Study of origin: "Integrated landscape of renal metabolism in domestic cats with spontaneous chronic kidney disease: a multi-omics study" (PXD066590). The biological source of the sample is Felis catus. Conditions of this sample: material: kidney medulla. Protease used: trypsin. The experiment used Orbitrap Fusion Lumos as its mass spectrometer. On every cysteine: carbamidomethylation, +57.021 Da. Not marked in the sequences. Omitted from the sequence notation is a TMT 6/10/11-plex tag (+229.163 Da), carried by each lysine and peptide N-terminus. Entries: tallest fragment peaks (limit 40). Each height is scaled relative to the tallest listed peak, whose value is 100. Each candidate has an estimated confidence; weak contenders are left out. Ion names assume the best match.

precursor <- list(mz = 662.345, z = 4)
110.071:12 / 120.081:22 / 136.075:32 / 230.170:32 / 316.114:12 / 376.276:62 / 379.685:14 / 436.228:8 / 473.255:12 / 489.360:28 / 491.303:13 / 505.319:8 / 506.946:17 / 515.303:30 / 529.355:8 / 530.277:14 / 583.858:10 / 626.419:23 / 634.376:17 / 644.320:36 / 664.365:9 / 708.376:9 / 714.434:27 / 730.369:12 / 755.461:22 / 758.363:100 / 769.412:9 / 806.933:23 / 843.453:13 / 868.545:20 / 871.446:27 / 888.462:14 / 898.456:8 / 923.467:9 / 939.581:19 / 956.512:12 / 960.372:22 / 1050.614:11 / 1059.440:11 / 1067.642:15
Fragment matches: y1 +K 376.276 | y2 +L 489.360 | y3 +H 626.419 | y4 +E 755.461 | y5 +L 868.545 | y6 +A 939.581 | y7 +Q 1067.642 | y8^2 +V 583.858 | y12^2 806.933 | y13^2 +Y 888.462 | b3 +EGG 473.255 | b4 +G 530.277 | b5 +N 644.320 | b6 +N 758.363 | b7 +L 871.446 | y7-NH3 1050.614 | y11-H2O^2 769.412 | a6 730.369 | a7 843.453 | internal GEE 316.114 | H immonium 110.071 | Y immonium 136.075 | tag ion 230.170
Proposed peptide: EGGGNNLYGEEMVQALEHLK (confident, 99%)
Modifications: only the fixed ones
Formula: C109[13C]8H186N28[15N]2O37S
Share of listed intensity explained: 70%
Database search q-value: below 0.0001
Source protein: Glutathione synthetase (GSS, A0ABI8A7W8)
Order taken from the database: E1-G3, G9-M12
Probably co-isolated: TVVGQITVDMMYGGMR, 3+, precursor 663.01. Ions: b3 529.355 | b5 714.434 | y8 960.372 | y9 1059.440